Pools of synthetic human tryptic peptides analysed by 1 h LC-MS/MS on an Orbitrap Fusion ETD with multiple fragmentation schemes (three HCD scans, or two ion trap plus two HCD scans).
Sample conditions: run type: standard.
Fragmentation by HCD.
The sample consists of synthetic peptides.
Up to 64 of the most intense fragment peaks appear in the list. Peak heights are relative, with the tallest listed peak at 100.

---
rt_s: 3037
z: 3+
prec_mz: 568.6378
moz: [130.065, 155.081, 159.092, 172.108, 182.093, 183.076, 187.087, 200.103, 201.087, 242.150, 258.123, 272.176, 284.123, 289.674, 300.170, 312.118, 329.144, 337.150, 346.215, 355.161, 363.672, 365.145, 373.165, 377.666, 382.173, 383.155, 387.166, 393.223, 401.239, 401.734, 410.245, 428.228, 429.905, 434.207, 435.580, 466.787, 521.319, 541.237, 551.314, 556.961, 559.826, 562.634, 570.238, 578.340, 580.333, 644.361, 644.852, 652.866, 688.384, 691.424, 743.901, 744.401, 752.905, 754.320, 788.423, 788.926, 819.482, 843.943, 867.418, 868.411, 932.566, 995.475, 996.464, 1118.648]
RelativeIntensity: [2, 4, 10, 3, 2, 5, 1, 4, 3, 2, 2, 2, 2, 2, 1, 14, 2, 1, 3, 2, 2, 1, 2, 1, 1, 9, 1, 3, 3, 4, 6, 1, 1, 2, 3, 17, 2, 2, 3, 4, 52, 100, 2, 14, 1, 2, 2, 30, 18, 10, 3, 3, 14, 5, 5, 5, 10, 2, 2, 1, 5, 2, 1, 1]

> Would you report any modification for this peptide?
Nope.

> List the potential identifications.
1. QAEAWWLQLGKFAR | 0.99

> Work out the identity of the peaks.
parent-H2O+++ 562.634 | y9++ 559.826 | y10++ 652.866 | y11++ 688.384 | y8++ 466.787 | y5 578.340 | y12++ 752.905 | b3-NH3 312.118 | y6 691.424 | Imm-W 159.092 | y7 819.482 | b4-NH3 383.155 | y7++ 410.245 | y13++ isotope 788.926 | b2-NH3 183.076 | y13++ 788.423 | y8 932.566 | b2 200.103 | y7-NH3++ 401.734 | internal AE 201.087 | a2 172.108 | y9-NH3++ 551.314 | y6++ 346.215 | y12-H2O++ isotope 744.401 | y3 393.223 | y12-H2O++ 743.901 | b7-H2O 867.418 | b2-H2O 182.093 | y5++ 289.674 | internal LQ 242.150 | internal AW 258.123 | b8-H2O 995.475 | internal WL-CO 272.176 | b3 329.144 | y4 521.319 | internal WW 373.165 | internal WLQ 428.228 | y9 1118.648 | b4-H2O 382.173 | internal WL 300.170 | b8-NH3 996.464 | internal EAW 387.166

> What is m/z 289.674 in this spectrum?
The peak at m/z 289.674 is the ion y5++, which here means the last 5 residues (GKFAR), charge 2+.

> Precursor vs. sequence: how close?
The deviation from the calculated m/z of 568.6387 is -1.6 ppm.